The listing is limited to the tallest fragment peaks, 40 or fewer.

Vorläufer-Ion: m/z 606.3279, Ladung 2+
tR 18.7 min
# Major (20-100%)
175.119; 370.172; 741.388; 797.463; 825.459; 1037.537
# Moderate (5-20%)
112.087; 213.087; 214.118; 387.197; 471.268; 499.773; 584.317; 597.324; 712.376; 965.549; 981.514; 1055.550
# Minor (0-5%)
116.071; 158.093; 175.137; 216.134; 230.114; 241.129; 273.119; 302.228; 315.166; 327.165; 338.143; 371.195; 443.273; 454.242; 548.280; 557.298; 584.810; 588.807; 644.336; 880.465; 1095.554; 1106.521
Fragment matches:
m/z 112.087: R-NH3 immonium
m/z 158.093: y1-NH3
m/z 175.119: y1
m/z 213.087: internal-PD
m/z 214.118: b2
m/z 273.119: y2-NH3
m/z 315.166: b3
m/z 370.172: y3-NH3
m/z 371.195: y7++
m/z 387.197: y3
m/z 443.273: a4
m/z 454.242: b4-NH3
m/z 471.268: b4
m/z 499.773: y9++
m/z 548.280: y10-NH3++
m/z 597.324: parent-H2O++
m/z 644.336: y6
m/z 712.376: b7
m/z 741.388: y7
m/z 797.463: a8
m/z 825.459: b8
m/z 880.465: y8-NH3
m/z 981.514: y9-NH3
m/z 1037.537: b10
m/z 1095.554: y10-NH3
Putative IDs:
- VNTRPSGIPDR (prob. 99%)
Mods: none; Precursor mass error: -0.5 ppm; Bond coverage: 7 of 10; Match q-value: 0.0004

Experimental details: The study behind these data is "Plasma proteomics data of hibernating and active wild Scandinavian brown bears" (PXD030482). Species of origin: Ursus arctos arctos. Sample conditions: material: blood plasma (EDTA); extract: 50K MWCO filter permeate. Proteins were subjected to digestion with trypsin. Instrument: Q Exactive HF; fragmentation: HCD.